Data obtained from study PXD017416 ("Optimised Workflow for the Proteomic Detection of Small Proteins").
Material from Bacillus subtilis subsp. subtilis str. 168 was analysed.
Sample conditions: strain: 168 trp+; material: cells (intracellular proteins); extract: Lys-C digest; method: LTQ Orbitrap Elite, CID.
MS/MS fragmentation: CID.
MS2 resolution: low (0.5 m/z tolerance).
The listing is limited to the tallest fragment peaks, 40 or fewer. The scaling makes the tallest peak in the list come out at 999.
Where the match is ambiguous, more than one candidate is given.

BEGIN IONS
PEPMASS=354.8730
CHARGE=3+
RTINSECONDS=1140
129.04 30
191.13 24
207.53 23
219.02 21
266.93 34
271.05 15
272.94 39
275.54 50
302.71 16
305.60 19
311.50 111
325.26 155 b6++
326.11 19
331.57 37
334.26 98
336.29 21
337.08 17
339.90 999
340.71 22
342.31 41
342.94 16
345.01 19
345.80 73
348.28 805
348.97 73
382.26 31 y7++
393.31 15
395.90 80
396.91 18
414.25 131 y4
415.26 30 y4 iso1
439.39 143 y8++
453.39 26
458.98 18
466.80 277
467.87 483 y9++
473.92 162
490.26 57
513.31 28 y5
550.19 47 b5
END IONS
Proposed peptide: (cam)-AGNIHVPIGK
Probability: 65%
Other candidates: AGNIH(cam)VPIGK (10%)
Same sequence; the site is what is uncertain.
Measured neutral mass: 1061.597 Da